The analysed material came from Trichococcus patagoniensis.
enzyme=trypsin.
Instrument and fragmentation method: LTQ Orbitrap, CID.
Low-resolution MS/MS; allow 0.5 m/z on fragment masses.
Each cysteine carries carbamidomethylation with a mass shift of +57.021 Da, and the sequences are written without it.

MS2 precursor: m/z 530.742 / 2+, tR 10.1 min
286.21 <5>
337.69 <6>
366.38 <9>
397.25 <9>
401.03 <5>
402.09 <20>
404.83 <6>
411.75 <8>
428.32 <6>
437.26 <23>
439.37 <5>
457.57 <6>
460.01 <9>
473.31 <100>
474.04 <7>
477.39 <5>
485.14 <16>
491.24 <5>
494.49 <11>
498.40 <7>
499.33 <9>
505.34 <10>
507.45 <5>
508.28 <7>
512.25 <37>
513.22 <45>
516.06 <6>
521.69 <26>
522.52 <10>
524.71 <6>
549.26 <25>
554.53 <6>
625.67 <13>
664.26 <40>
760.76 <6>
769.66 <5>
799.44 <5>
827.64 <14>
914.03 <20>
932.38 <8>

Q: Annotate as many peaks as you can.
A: y3 +YSK at 397.25, y4 +D at 512.25, y7++ +YRN at 473.31, b4 at 549.26, b5 +D at 664.26, a6 at 799.44, p-H2O++ at 521.69

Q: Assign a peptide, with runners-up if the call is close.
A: DYRNDYSK, near certain

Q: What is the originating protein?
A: Nucleotidyltransferase-like protein (C8U37_11127, A0A2T5IJF3), residues 172 to 179.

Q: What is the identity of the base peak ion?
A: At m/z 473.31 the ion is y7++, which denotes the last 7 residues (YRNDYSK), charge 2+.